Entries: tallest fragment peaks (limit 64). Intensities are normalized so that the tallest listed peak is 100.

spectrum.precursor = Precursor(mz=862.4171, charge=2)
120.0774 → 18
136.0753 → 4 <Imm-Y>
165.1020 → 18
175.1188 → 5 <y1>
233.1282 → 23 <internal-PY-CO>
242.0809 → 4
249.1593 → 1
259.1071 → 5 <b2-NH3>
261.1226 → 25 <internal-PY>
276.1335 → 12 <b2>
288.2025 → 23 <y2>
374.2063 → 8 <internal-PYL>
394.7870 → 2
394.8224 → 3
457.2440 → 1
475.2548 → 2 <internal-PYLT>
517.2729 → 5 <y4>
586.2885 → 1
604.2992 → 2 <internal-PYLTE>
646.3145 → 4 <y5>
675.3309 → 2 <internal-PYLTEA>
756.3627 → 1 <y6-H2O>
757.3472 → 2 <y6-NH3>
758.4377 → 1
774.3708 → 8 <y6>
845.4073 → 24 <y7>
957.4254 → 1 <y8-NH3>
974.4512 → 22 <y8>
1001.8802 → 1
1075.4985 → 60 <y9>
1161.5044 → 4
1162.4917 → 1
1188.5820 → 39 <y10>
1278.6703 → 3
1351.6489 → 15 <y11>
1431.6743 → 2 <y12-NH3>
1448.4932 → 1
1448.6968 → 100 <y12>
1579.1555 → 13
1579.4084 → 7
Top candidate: FQPYLTEAQENDLR, probability 0.99
Modified residues: none; Molecular formula: C76H114N20O26; Theoretical neutral mass: 1722.8213 Da; Error: -1.0 ppm; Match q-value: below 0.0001

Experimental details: Sample organism: Schistosoma mansoni. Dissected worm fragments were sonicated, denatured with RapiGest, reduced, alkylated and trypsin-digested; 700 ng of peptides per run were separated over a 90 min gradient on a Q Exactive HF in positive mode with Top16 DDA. Conditions of this sample: material: esophageal fragment of adult worm; time: adult, 45 days after mouse infection. The proteins were cleaved with trypsin. Measured on Q Exactive HF.